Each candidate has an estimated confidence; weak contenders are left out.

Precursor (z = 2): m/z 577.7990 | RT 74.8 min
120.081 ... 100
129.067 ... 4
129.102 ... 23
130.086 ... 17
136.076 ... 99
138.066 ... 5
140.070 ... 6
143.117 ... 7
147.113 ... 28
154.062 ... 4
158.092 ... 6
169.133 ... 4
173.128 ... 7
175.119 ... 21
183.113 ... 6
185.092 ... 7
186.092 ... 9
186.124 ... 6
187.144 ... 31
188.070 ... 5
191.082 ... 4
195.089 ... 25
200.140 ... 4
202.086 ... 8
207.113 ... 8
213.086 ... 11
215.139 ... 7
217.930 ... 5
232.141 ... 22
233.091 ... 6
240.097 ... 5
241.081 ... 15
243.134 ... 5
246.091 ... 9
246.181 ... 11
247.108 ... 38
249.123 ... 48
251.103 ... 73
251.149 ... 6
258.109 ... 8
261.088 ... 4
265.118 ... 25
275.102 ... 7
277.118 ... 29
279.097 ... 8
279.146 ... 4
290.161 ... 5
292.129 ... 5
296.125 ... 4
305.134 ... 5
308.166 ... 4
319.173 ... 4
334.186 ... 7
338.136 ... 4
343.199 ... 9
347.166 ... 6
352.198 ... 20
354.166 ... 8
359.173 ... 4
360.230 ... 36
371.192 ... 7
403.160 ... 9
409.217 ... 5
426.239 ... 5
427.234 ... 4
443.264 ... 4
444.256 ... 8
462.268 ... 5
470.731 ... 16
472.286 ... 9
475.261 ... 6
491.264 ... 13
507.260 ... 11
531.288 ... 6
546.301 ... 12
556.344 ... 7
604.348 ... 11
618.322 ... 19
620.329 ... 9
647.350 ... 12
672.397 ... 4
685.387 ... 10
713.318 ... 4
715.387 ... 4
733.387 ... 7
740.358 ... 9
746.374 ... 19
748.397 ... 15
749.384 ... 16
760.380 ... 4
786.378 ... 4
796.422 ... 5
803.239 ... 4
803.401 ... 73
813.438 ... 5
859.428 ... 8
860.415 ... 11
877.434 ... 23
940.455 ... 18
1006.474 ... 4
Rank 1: TIHGQSSPATR, 0.99
Elemental formula: C47H79N17O17
Error: -0.5 ppm
Intensity explained: 21%
Bond coverage: 7 of 10
Organism: Aspergillus fumigatus
Residues the ladder does not order: T1-I2, P8-T10
Peak labels:
158.092 y1-NH3
175.119 y1
187.144 a2
215.139 b2
334.186 b3-H2O
347.166 b7-H2O++
352.198 b3
409.217 b4
426.239 y4-H2O
427.234 y4-NH3
444.256 y4
470.731 y9++
531.288 y5
618.322 y6
746.374 y7
786.378 y8-NH3
803.401 y8
940.455 y9

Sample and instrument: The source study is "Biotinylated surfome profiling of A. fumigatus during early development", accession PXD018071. Sample species: Aspergillus fumigatus CEA10. Protein digestion was performed with trypsin. For these measurements the instrument was Q Exactive HF.